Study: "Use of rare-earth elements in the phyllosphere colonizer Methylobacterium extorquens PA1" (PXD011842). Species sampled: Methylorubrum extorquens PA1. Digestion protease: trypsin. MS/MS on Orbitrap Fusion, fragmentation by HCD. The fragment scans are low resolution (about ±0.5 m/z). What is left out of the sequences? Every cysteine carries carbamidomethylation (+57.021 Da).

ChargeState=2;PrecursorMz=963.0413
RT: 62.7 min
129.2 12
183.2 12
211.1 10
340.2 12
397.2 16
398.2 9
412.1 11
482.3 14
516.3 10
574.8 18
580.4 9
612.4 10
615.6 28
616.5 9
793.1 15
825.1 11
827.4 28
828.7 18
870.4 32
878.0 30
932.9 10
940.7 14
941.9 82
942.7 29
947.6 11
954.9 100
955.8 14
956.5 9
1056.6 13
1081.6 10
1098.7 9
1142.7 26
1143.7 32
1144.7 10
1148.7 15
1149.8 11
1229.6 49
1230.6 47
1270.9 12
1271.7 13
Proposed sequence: KAVAELK[+43.0058]SDIPDVQAGIK 35%
Ion assignments: 516.3 is y5, 615.6 is y6, 827.4 is y8, 940.7 is y9, 1142.7 is y11, 612.4 is b6, 870.4 is b8, 1098.7 is b10, 129.2 is y1-H2O, 183.2 is b2-NH3, 482.3 is b5-NH3, 1081.6 is b10-NH3, 616.5 is y6 13C